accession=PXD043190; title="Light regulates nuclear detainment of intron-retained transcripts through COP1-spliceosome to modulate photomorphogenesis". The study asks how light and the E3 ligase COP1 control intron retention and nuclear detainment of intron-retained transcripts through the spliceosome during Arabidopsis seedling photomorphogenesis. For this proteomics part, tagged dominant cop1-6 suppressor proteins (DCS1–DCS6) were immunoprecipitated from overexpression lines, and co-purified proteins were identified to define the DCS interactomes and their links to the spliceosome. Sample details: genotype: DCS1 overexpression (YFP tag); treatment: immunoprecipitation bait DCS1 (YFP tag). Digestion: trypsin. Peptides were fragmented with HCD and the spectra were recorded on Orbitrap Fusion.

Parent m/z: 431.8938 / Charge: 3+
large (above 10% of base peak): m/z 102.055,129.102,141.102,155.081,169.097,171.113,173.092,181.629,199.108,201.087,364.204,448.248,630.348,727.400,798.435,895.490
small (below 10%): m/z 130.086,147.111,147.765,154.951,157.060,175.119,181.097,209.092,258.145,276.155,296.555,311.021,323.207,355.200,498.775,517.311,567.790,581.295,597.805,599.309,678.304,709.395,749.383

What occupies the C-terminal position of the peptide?
Lysine [K].

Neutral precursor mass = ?
1292.660 Da, from (m/z − 1.00728) × 3.

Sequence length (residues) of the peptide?
Number of residues: 12.

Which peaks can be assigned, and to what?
{"102.055": "Imm-E", "129.102": "y1-H2O", "130.086": "y1-NH3", "141.102": "PA-CO internal", "147.111": "y1", "169.097": "PA internal", "171.113": "PT-CO internal", "173.092": "a2", "181.097": "PT-H2O internal", "199.108": "PT internal", "201.087": "b2", "258.145": "y2-H2O", "276.155": "y2", "323.207": "PPK internal", "355.200": "y6-H2O^2", "364.204": "y6^2", "448.248": "y8^2", "498.775": "y9^2", "581.295": "PPKEE internal", "630.348": "y5", "709.395": "y6-H2O", "727.400": "y6", "798.435": "y7", "895.490": "y8"}

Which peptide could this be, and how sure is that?
AEPTPAPPKEEK
ID confidence: 99%

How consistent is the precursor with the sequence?
Theoretical m/z = 431.8944, thus error = -1.3 ppm.